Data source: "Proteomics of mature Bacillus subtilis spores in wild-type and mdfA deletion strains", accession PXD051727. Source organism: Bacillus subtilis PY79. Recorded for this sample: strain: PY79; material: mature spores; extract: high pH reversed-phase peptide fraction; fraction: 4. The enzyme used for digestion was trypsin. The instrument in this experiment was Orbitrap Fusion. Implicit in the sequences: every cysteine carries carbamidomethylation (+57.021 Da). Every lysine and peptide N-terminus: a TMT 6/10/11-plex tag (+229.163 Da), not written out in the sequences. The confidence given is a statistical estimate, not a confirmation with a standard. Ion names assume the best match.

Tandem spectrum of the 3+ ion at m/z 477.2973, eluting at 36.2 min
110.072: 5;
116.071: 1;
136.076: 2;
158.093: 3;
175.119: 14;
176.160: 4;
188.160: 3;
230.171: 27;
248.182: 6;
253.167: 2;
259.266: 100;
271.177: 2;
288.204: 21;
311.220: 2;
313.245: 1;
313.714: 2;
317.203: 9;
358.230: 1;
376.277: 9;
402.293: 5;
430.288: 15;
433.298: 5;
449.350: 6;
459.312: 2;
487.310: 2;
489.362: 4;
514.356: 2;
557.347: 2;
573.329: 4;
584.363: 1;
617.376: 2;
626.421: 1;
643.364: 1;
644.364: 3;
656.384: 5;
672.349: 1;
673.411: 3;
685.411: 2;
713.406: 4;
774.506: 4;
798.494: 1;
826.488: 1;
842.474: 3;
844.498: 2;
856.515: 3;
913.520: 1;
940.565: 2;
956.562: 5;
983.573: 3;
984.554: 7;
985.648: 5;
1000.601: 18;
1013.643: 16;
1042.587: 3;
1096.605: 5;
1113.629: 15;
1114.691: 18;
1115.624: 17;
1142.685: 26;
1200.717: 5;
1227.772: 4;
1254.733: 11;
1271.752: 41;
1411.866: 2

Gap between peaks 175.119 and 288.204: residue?
gap=113.085; residue=leucine or isoleucine (L/I); residue mass=113.084

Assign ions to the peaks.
[(175.119, "y1"), (288.204, "y2"), (774.506, "y4"), (1000.601, "y6"), (557.347, "y7^2"), (317.203, "b1"), (430.288, "b2"), (656.384, "b4"), (1013.643, "b5"), (1142.685, "b6"), (158.093, "y1-17"), (271.177, "y2-17"), (983.573, "y6-17"), (402.293, "a2"), (985.648, "a5"), (1114.691, "a6"), (584.363, "internal-PEK"), (713.406, "internal-PEKE"), (826.488, "internal-PEKEL"), (230.171, "cleaved tag")]

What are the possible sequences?
SLPEKELR - 99%